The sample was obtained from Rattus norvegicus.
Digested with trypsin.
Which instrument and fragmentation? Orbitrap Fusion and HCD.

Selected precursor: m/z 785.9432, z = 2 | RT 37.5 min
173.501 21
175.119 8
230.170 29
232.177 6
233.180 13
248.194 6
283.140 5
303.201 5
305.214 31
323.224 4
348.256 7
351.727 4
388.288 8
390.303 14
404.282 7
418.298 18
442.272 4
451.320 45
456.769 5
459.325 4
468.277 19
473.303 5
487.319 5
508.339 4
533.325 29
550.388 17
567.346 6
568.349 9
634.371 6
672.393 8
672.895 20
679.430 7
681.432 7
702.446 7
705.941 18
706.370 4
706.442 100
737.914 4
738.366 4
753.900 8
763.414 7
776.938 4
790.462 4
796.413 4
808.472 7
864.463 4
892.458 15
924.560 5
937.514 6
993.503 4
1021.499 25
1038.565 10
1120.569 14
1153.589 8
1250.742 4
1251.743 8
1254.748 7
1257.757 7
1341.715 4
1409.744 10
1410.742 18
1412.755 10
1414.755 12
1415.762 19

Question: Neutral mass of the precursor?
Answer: A neutral mass of 1569.872 Da follows from (m/z − 1.00728) × 2.

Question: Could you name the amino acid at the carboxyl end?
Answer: K = lysine.

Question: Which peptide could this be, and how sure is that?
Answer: [TMTpro]-IDTEEEVK[TMTpro], probability 99%

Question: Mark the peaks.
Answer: {"451.320": "y1", "305.214": "tag ion", "533.325": "b2", "1021.499": "b6", "418.298": "b1", "550.388": "y2", "892.458": "b5", "1120.569": "b7", "390.303": "a1", "1038.565": "y6", "1153.589": "y7", "763.414": "b4", "679.430": "y3", "808.472": "y4", "937.514": "y5", "634.371": "b3", "776.938": "precursor-18^2", "993.503": "a6", "790.462": "y4-18", "864.463": "a5"}